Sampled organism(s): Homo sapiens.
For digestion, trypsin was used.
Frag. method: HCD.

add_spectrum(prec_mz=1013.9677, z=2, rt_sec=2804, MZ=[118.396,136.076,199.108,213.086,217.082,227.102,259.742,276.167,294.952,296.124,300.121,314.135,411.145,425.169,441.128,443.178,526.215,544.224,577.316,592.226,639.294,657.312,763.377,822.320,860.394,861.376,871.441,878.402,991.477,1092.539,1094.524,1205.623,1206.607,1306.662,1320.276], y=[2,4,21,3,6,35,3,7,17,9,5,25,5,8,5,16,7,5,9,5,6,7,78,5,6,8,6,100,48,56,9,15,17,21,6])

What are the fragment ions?
136.076 -> imm(Y) | 199.108 -> PE-CO internal | 213.086 -> DP internal | 217.082 -> ES internal | 227.102 -> PE internal | 276.167 -> y2+ | 296.124 -> PES-H2O internal | 314.135 -> PES internal | 443.178 -> PESE internal | 544.224 -> PESET internal | 577.316 -> y5+ | 592.226 -> b5+ | 657.312 -> PESETL internal | 763.377 -> y7+ | 822.320 -> b7+ | 860.394 -> y8-H2O+ | 861.376 -> y8-NH3+ | 878.402 -> y8+ | 991.477 -> y9+ | 1092.539 -> y10+ | 1205.623 -> y11+ | 1306.662 -> y12+

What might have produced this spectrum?
YDPESETLTLN[+0.9840]GEMAVTR
Chance of being right: 0.99

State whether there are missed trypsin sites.
No missed cleavages.

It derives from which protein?
Thyroid hormone receptor beta (THRB, P10828), residues 321 to 338.